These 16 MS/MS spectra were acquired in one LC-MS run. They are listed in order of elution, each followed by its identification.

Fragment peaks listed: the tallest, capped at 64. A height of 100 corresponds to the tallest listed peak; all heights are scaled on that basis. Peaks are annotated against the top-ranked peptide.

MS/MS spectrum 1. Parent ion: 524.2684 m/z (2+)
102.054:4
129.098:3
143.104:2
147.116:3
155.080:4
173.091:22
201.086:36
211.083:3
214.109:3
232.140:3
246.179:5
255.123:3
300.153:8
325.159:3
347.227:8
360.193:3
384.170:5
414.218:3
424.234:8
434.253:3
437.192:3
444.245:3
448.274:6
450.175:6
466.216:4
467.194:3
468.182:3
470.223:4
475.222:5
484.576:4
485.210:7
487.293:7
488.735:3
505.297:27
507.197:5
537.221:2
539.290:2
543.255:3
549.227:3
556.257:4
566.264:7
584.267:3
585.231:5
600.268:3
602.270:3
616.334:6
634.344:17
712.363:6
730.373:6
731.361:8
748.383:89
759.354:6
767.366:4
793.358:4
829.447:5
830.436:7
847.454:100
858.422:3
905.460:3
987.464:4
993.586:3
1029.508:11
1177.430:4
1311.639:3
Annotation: 246.179 y2 | 347.227 y3 | 448.274 y4 | 505.297 y5 | 634.344 y6 | 748.383 y7 | 847.454 y8 | 424.234 y8^2 | 201.086 b2 | 300.153 b3 | 600.268 b6 | 487.293 y5-H2O | 616.334 y6-H2O | 730.373 y7-H2O | 731.361 y7-NH3 | 829.447 y8-H2O | 830.436 y8-NH3 | 173.091 a2 | 102.054 Imm-E
Interpretation: AEVNEGTTVK
Estimated probability: 0.99
Mods: none
Error: -2.1 ppm

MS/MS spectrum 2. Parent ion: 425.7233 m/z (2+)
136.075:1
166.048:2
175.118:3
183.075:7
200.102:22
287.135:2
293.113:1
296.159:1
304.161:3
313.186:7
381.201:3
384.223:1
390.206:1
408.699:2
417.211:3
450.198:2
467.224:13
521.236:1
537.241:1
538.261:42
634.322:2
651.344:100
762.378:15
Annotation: 175.118 y1 | 304.161 y2 | 467.224 y3 | 538.261 y4 | 651.344 y5 | 390.206 y6^2 | 200.102 b2 | 313.186 b3 | 384.223 b4 | 287.135 y2-NH3 | 450.198 y3-NH3 | 521.236 y4-NH3 | 634.322 y5-NH3 | 762.378 y6-NH3 | 381.201 y6-H2O^2 | 183.075 b2-NH3 | 296.159 b3-NH3 | 417.211 precursor-NH3^2 | 293.113 int(YE) | 136.075 Imm-Y
Interpretation: AQLAYER
Estimated probability: 0.99
Mods: none
Error: -2.8 ppm

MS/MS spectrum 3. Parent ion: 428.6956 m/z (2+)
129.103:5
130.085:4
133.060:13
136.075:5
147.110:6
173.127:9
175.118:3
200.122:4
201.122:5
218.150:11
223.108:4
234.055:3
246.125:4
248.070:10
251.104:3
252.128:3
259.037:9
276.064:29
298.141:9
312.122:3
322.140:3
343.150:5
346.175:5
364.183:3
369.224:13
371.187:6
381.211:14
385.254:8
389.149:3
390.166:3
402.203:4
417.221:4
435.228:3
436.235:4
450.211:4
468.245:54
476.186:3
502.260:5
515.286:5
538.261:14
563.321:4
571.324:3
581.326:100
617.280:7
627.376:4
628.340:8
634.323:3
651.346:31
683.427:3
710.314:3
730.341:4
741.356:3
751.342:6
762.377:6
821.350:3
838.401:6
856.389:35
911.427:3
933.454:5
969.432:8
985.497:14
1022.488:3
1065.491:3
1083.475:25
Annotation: 147.110 y1 | 218.150 y2 | 381.211 y3 | 468.245 y4 | 581.326 y5 | 741.356 y6 | 371.187 y6^2 | 276.064 b2 | 389.149 b3 | 476.186 b4 | 129.103 y1-H2O | 130.085 y1-NH3 | 201.122 y2-NH3 | 364.183 y3-NH3 | 563.321 y5-H2O | 248.070 a2 | 856.389 precursor | 223.108 int(SY-CO) | 251.104 int(SY) | 322.140 int(SYA) | 136.075 Imm-Y
Interpretation: DC(cam)LSYAK
Estimated probability: 0.90
Mods: carbamidomethylation on C2
Error: -3.5 ppm

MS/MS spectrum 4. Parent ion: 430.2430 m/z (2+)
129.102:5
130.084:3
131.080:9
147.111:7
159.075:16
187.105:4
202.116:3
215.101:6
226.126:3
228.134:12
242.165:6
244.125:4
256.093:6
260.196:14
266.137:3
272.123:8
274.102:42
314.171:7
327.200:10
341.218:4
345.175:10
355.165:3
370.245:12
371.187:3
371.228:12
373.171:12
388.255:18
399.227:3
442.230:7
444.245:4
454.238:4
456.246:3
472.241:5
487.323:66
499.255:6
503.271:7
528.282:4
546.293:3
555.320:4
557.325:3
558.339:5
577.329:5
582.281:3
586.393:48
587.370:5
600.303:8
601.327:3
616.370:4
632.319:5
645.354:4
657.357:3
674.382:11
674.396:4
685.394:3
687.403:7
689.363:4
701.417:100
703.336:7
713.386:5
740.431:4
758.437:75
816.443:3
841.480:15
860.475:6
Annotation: 147.111 y1 | 260.196 y2 | 388.255 y3 | 487.323 y4 | 586.393 y5 | 701.417 y6 | 758.437 y7 | 159.075 b2 | 274.102 b3 | 373.171 b4 | 472.241 b5 | 600.303 b6 | 713.386 b7 | 129.102 y1-H2O | 130.084 y1-NH3 | 370.245 y3-H2O | 371.228 y3-NH3 | 740.431 y7-H2O | 256.093 b3-H2O | 355.165 b4-H2O | 582.281 b6-H2O | 131.080 a2 | 345.175 a4 | 444.245 a5 | 215.101 int(DV) | 228.134 int(VQ) | 272.123 int(GDV) | 314.171 int(DVV) | 327.200 int(VVQ) | 341.218 int(VQI) | 442.230 int(DVVQ)
Interpretation: TGDVVQIK
Estimated probability: 0.99
Mods: none
Error: -11.2 ppm

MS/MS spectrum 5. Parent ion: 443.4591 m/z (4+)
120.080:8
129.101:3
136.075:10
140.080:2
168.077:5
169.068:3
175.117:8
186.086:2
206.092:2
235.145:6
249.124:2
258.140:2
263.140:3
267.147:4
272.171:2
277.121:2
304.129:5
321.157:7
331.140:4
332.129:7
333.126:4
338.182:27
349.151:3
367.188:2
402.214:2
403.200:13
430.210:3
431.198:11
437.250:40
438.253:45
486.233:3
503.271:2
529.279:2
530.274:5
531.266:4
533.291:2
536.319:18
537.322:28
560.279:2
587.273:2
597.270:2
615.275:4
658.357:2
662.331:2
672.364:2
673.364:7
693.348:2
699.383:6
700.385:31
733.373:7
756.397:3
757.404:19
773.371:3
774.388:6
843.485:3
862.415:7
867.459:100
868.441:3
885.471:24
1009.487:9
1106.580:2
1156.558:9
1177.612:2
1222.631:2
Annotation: 533.291 y4 | 267.147 y4^2 | 662.331 y5 | 733.373 y6 | 367.188 y6^2 | 862.415 y7 | 1009.487 y8 | 1156.558 y9 | 486.233 b5 | 615.275 b6 | 129.101 y1-H2O | 258.140 y2-H2O | 597.270 b6-H2O | 272.171 a3 | 120.080 Imm-F
Interpretation: NKGEGEFFEAEKEEK
Estimated probability: 0.90
Mods: none
Error: -2.0 ppm

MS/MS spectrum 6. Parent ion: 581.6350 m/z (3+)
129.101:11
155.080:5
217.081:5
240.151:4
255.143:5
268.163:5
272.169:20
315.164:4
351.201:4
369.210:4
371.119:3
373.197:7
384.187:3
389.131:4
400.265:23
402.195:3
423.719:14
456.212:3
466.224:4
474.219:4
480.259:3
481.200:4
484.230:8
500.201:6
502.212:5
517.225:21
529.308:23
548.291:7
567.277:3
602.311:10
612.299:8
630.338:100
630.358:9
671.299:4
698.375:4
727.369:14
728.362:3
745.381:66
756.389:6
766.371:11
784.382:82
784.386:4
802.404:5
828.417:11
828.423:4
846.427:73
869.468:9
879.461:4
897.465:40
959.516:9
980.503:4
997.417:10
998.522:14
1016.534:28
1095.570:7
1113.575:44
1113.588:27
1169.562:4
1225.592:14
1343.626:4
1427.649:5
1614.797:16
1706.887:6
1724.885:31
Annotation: 272.169 y2 | 400.265 y3 | 529.308 y4 | 630.358 y5 | 745.381 y6 | 373.197 y6^2 | 846.427 y7 | 423.719 y7^2 | 959.516 y8 | 480.259 y8^2 | 1016.534 y9 | 1113.588 y10 | 1614.797 y15 | 315.164 b3 | 402.195 b4 | 517.225 b5 | 727.369 b7 | 784.382 b8 | 897.465 b9 | 998.522 b10 | 1343.626 b13 | 255.143 y2-NH3 | 728.362 y6-NH3 | 828.423 y7-H2O | 1095.570 y10-H2O | 548.291 y10-H2O^2 | 384.187 b4-H2O | 500.201 b5-NH3 | 612.299 b6-H2O | 766.371 b8-H2O | 879.461 b9-H2O | 980.503 b10-H2O | 756.389 a8 | 869.468 a9 | 155.080 int(PG) | 217.081 int(ES) | 268.163 int(LPG) | 369.210 int(PGLT) | 389.131 int(GESD) | 474.219 int(DTEK)
Interpretation: KGESDLPGLTDTEKPR
Estimated probability: 0.99
Mods: none
Error: -0.8 ppm

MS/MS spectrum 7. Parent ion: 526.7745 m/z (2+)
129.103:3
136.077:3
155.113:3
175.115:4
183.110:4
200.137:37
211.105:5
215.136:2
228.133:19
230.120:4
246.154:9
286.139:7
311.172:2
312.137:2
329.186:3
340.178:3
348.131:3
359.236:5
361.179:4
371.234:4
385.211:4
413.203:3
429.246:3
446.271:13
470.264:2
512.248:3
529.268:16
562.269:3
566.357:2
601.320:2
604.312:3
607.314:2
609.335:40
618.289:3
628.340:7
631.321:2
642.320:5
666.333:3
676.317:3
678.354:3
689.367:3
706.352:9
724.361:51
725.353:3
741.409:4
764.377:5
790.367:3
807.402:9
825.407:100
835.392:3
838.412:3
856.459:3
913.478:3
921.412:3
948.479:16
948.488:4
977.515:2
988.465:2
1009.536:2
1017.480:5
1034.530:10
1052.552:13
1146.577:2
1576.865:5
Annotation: 246.154 y2 | 359.236 y3 | 446.271 y4 | 609.335 y5 | 724.361 y6 | 825.407 y7 | 413.203 y7^2 | 228.133 b2 | 329.186 b3 | 807.402 b7 | 429.246 y4-NH3 | 706.352 y6-H2O | 211.105 b2-NH3 | 311.172 b3-H2O | 790.367 b7-NH3 | 200.137 a2 | 136.077 Imm-Y
Interpretation: NLTDYSLAR
Estimated probability: 0.99
Mods: none
Error: +4.4 ppm

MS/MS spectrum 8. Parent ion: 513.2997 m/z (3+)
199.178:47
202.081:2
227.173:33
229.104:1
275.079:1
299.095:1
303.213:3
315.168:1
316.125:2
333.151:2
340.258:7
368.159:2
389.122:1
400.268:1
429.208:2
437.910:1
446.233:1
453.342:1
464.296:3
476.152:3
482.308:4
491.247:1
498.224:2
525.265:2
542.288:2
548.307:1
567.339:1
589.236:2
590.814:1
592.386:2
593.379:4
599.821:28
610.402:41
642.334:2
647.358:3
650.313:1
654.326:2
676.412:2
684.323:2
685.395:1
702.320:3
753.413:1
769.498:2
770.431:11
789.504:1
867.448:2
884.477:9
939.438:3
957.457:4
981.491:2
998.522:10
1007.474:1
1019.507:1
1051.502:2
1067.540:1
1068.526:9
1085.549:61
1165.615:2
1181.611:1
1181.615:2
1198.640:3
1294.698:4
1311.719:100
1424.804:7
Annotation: 303.213 y2 | 610.402 y5 | 770.431 y6 | 884.477 y7 | 998.522 y8 | 1085.549 y9 | 1198.640 y10 | 599.821 y10^2 | 1311.719 y11 | 437.910 y11^3 | 1424.804 y12 | 227.173 b2 | 340.258 b3 | 453.342 b4 | 593.379 y5-NH3 | 753.413 y6-NH3 | 867.448 y7-NH3 | 981.491 y8-NH3 | 491.247 y8-NH3^2 | 1067.540 y9-H2O | 1068.526 y9-NH3 | 1181.611 y10-NH3 | 590.814 y10-H2O^2 | 1294.698 y11-NH3 | 647.358 y11-H2O^2 | 199.178 a2 | 202.081 int(SN) | 275.079 int(NC(cam)) | 315.168 int(ISN) | 316.125 int(SNN) | 389.122 int(NNC(cam)) | 429.208 int(ISNN) | 464.296 int(PPLR) | 476.152 int(SNNC(cam))
Interpretation: LIIISNNC(cam)PPLRK
Estimated probability: 0.99
Mods: carbamidomethylation on C8
Error: -2.4 ppm

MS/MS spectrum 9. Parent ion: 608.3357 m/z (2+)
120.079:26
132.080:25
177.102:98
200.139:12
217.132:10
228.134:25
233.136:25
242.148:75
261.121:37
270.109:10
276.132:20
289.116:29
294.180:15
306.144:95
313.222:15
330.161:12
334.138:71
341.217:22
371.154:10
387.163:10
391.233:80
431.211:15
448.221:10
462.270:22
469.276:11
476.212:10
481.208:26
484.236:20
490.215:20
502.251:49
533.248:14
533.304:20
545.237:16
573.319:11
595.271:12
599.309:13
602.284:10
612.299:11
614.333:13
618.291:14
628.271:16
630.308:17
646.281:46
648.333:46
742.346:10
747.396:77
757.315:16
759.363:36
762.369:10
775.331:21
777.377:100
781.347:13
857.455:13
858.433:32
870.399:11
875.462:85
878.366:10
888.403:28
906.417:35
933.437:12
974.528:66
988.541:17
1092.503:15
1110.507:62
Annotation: 294.180 y2 | 391.233 y3 | 462.270 y4 | 533.304 y5 | 648.333 y6 | 747.396 y7 | 875.462 y8 | 974.528 y9 | 242.148 b3 | 341.217 b4 | 469.276 b5 | 857.455 y8-H2O | 858.433 y8-NH3 | 313.222 a4 | 120.079 Imm-F
Interpretation: GAIVQVDAAPFK
Estimated probability: 0.99
Mods: none
Error: -7.5 ppm

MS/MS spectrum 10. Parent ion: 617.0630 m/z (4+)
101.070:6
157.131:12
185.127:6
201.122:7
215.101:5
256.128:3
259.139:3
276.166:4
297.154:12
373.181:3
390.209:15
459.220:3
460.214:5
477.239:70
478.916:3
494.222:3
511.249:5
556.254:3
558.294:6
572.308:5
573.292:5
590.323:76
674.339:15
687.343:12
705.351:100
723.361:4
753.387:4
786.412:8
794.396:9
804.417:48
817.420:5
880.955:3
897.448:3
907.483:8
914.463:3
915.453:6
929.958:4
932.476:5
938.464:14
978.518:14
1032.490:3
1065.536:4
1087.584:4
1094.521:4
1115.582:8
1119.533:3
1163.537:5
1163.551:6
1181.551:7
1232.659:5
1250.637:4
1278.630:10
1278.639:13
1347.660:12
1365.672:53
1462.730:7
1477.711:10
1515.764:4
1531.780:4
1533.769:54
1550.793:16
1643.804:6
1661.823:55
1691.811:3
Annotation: 276.166 y2 | 390.209 y3 | 477.239 y4 | 590.323 y5 | 705.351 y6 | 804.417 y7 | 932.476 y8 | 185.127 b2 | 794.396 b7 | 907.483 b8 | 978.518 b9 | 1115.582 b10 | 558.294 b10^2 | 1278.639 b11 | 1365.672 b12 | 1462.730 b13 | 1533.769 b14 | 1661.823 b15 | 880.955 b16^2 | 938.464 b17^2 | 259.139 y2-NH3 | 373.181 y3-NH3 | 460.214 y4-NH3 | 572.308 y5-H2O | 573.292 y5-NH3 | 687.343 y6-H2O | 786.412 y7-H2O | 914.463 y8-H2O | 915.453 y8-NH3 | 1347.660 b12-H2O | 674.339 b12-H2O^2 | 723.361 b13-NH3^2 | 1515.764 b14-H2O | 1643.804 b15-H2O | 929.958 b17-NH3^2 | 157.131 a2 | 1087.584 a10 | 1250.637 a11 | 201.122 int(LS) | 215.101 int(VD) | 256.128 int(SPA) | 297.154 int(PAQ) | 511.249 int(PAQVD) | 101.070 Imm-Q
Interpretation: AIMNLNHLAHYSPAQVDLSNTR
Estimated probability: 0.99
Mods: none
Error: -2.1 ppm

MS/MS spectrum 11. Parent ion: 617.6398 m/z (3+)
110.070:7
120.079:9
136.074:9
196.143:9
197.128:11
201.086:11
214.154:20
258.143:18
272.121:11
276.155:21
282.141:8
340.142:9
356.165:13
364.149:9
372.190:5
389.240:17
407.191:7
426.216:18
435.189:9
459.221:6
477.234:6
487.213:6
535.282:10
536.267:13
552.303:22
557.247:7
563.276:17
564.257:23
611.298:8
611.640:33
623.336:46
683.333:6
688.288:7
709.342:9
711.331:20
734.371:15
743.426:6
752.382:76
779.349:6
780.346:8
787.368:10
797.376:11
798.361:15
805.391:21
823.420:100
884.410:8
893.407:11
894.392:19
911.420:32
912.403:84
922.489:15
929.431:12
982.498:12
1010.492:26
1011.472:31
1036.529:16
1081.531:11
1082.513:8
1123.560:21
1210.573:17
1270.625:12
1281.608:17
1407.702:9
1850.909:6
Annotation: 276.155 y2 | 389.240 y3 | 552.303 y4 | 623.336 y5 | 752.382 y6 | 823.420 y7 | 922.489 y8 | 1036.529 y9 | 1123.560 y10 | 1270.625 y11 | 1407.702 y12 | 805.391 y14^2 | 929.431 b8 | 258.143 y2-H2O | 535.282 y4-NH3 | 734.371 y6-H2O | 356.165 b3-NH3 | 426.216 b4-H2O | 563.276 b5-H2O | 564.257 b5-NH3 | 282.141 b5-H2O^2 | 711.331 b6-NH3 | 797.376 b7-H2O | 798.361 b7-NH3 | 911.420 b8-H2O | 912.403 b8-NH3 | 1010.492 b9-H2O | 1011.472 b9-NH3 | 1081.531 b10-H2O | 1082.513 b10-NH3 | 1210.573 b11-H2O | 1281.608 b12-H2O | 214.154 a2 | 611.640 precursor-H2O^3 | 1850.909 precursor | 201.086 int(AE) | 340.142 int(MAH) | 364.149 int(EAY) | 372.190 int(SNVA) | 435.189 int(AEAY) | 477.234 int(EAYI) | 487.213 int(MAHF) | 110.070 Imm-H | 120.079 Imm-F | 136.074 Imm-Y
Interpretation: QIMAHFSNVAEAYIEK
Estimated probability: 0.99
Mods: none
Error: -3.1 ppm

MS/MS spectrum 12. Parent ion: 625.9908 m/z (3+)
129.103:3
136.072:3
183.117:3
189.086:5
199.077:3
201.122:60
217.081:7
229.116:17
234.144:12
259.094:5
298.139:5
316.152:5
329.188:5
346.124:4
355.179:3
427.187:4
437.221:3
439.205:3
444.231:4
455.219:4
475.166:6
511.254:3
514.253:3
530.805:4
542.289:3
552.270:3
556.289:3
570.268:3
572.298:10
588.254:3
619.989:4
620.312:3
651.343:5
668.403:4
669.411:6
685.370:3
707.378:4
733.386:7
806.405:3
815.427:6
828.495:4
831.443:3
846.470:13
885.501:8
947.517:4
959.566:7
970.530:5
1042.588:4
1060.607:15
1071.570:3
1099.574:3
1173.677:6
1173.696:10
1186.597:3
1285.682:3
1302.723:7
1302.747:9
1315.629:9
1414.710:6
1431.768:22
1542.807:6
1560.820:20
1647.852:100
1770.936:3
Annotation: 234.144 y2 | 733.386 y6 | 846.470 y7 | 959.566 y8 | 1060.607 y9 | 530.805 y9^2 | 1173.677 y10 | 1302.723 y11 | 1431.768 y12 | 1560.820 y13 | 1647.852 y14 | 229.116 b2 | 316.152 b3 | 1414.710 b12 | 129.103 y1-H2O | 1042.588 y9-H2O | 1285.682 y11-NH3 | 707.378 y12-H2O^2 | 1542.807 y13-H2O | 815.427 y14-H2O^2 | 298.139 b3-H2O | 427.187 b4-H2O | 201.122 a2 | 619.989 precursor-H2O^3 | 620.312 precursor-NH3^3 | 189.086 int(SE-CO) | 217.081 int(SE) | 259.094 int(EE) | 346.124 int(SEE) | 475.166 int(SEEE)
Interpretation: DLSEEELTIIRDEVSK
Estimated probability: 0.99
Mods: none
Error: +1.7 ppm

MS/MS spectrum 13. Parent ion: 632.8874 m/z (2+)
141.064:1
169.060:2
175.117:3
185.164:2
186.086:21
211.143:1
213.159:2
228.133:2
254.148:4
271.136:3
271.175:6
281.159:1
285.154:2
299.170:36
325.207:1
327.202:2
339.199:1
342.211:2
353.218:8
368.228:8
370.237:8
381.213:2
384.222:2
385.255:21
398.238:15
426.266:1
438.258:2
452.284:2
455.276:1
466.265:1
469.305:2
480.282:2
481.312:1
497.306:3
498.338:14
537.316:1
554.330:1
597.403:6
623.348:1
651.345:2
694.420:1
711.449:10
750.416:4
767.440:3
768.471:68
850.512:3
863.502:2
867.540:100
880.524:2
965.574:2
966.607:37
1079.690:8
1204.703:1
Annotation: 175.117 y1 | 385.255 y3 | 498.338 y4 | 597.403 y5 | 711.449 y6 | 768.471 y7 | 867.540 y8 | 966.607 y9 | 1079.690 y10 | 186.086 b2 | 299.170 b3 | 398.238 b4 | 497.306 b5 | 554.330 b6 | 767.440 b8 | 880.524 b9 | 368.228 y3-NH3 | 481.312 y4-NH3 | 694.420 y6-NH3 | 850.512 y8-NH3 | 169.060 b2-NH3 | 281.159 b3-H2O | 381.213 b4-NH3 | 480.282 b5-NH3 | 651.345 b7-NH3 | 750.416 b8-NH3 | 863.502 b9-NH3 | 271.175 a3 | 185.164 int(LV-CO) | 211.143 int(LP) | 213.159 int(LV) | 228.133 int(NL) | 327.202 int(NLV) | 384.222 int(GNVL)
Interpretation: ANLVVGNVLPLR
Estimated probability: 0.99
Mods: none
Error: -4.8 ppm

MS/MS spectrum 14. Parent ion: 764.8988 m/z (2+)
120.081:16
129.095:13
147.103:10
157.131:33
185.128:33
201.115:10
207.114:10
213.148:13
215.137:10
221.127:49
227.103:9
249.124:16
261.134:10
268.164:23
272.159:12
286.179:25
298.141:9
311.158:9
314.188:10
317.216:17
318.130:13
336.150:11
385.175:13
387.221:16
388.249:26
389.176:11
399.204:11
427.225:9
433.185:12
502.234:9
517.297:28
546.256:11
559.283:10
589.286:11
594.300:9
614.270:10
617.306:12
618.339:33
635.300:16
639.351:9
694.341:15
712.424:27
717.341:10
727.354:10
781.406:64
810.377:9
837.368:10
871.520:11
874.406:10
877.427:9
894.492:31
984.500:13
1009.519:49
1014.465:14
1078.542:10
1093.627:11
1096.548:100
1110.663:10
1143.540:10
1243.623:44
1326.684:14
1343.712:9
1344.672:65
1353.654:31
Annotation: 317.216 y3 | 388.249 y4 | 517.297 y5 | 618.339 y6 | 781.406 y7 | 894.492 y8 | 1009.519 y9 | 1096.548 y10 | 1243.623 y11 | 1344.672 y12 | 185.128 b2 | 286.179 b3 | 635.300 b6 | 1078.542 y10-H2O | 268.164 b3-H2O | 157.131 a2 | 215.137 int(IT) | 221.127 int(TF-CO) | 249.124 int(TF) | 120.081 Imm-F
Interpretation: AITFSDLYTEAGLK
Estimated probability: 0.99
Mods: none
Error: +0.6 ppm

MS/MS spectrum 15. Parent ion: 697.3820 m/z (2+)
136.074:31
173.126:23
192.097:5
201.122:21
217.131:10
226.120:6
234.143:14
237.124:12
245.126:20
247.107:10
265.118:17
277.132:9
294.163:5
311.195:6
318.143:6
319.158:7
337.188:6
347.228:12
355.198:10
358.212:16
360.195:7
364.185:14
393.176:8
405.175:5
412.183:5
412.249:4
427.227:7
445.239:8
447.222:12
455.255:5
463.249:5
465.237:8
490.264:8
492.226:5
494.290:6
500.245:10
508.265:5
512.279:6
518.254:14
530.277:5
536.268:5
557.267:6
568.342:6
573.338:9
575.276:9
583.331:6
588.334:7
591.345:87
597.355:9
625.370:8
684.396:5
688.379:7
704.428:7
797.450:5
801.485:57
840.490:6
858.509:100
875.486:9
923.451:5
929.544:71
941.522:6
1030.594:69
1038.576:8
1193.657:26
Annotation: 234.143 y2 | 347.228 y3 | 494.290 y4 | 591.345 y5 | 704.428 y6 | 801.485 y7 | 858.509 y8 | 929.544 y9 | 1030.594 y10 | 1193.657 y11 | 201.122 b2 | 364.185 b3 | 465.237 b4 | 536.268 b5 | 573.338 y5-H2O | 840.490 y8-H2O | 588.334 y11-H2O^2 | 447.222 b4-H2O | 518.254 b5-H2O | 575.276 b6-H2O | 173.126 a2 | 688.379 precursor-H2O^2 | 217.131 int(PF-CO) | 226.120 int(AGP) | 237.124 int(YT-CO) | 245.126 int(PF) | 247.107 int(YT-H2O) | 265.118 int(YT) | 358.212 int(LPF) | 393.176 int(YTAG) | 136.074 Imm-Y
Interpretation: SLYTAGPLPFLSK
Estimated probability: 0.99
Mods: none
Error: -11.4 ppm

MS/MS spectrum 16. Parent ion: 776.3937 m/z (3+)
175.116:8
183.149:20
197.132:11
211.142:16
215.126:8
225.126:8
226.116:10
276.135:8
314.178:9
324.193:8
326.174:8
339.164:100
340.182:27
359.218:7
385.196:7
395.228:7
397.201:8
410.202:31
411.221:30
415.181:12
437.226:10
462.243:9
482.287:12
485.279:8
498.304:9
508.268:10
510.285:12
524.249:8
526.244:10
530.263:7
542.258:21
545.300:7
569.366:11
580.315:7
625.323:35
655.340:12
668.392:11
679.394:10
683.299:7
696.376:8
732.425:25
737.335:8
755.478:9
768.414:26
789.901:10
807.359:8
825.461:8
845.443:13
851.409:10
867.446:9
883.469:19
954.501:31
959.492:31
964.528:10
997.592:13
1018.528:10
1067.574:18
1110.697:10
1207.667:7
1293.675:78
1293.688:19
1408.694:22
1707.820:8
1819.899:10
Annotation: 542.258 y4 | 655.340 y5 | 768.414 y6 | 883.469 y7 | 954.501 y8 | 1067.574 y9 | 1293.675 y11 | 1408.694 y12 | 789.901 y14^2 | 1707.820 y15 | 959.492 y17^2 | 225.126 b2 | 339.164 b3 | 410.202 b4 | 524.249 y4-H2O | 197.132 a2 | 183.149 int(PL-CO) | 211.142 int(PL) | 411.221 int(APLE) | 415.181 int(EAVD) | 625.323 int(PLEAVD)
Interpretation: (pyro)-QLNAPLEAVDPEIADIIEHEK
Estimated probability: 0.99
Mods: cyclisation to pyroglutamate on the N-terminus
Error: -4.3 ppm

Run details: Virions precipitated with methanol-chloroform, reduced, alkylated, digested with Lys-C/trypsin, phosphopeptides enriched by IMAC and Oligo R3, analyzed by nano LC-MS/MS on TripleTOF 5600 in data-dependent mode. Sample details: material: purified virions; extract: phosphopeptide enrichment (IMAC). The proteins underwent trypsin digestion. Instrument of acquisition: TripleTOF 5600.